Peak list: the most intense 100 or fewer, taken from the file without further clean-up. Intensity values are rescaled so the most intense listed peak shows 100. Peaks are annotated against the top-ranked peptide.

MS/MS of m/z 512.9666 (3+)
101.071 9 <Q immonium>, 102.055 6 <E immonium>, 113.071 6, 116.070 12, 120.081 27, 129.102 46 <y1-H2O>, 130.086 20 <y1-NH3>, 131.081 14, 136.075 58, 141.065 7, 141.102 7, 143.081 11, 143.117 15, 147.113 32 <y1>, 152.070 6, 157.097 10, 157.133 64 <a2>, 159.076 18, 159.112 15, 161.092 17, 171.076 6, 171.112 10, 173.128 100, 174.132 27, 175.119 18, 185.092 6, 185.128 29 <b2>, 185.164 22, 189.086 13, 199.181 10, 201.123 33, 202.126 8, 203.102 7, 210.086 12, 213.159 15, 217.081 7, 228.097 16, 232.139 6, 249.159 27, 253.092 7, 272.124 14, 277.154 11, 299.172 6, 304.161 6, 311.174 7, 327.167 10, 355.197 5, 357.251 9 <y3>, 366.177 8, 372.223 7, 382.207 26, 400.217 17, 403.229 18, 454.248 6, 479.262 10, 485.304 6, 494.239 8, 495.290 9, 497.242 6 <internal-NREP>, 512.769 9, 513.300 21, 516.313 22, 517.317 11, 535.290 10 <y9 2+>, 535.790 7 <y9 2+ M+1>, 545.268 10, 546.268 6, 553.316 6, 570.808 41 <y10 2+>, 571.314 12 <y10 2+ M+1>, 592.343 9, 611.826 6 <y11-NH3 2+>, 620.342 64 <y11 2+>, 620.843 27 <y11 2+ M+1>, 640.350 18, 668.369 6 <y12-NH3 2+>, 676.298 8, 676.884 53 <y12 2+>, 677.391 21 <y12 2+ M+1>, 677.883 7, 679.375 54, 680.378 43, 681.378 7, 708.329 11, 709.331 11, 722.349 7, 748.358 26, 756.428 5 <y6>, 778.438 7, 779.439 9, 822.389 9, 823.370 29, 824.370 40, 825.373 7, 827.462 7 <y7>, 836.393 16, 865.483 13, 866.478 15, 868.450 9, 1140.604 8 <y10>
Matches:
- ALIVANQANREPLK, probability 0.99
Modifications: none
Monoisotopic mass: 1535.8784 Da
Explained intensity: 29%
Species: Marchantia polymorpha
Observed mass: 1535.878 Da
Order not shown by the fragments: A1-L2, N6-Q7, N9-E11, P12-L13

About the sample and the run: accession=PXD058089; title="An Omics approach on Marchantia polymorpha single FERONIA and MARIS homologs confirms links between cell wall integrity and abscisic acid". Derived from Marchantia polymorpha. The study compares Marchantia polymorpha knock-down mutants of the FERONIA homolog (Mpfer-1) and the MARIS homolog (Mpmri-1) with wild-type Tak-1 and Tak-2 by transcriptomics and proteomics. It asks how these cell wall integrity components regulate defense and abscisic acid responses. The sample: run type: fraction series; material: thallus with rhizoids; pooled conditions: Tak-1, Tak-2, Mpfer-1, Mpmri-1; extract: strong cation exchange fractionation; fraction: SCX fraction 7. Digested with trypsin. Mass spectrometer Q Exactive Plus, fragmentation HCD.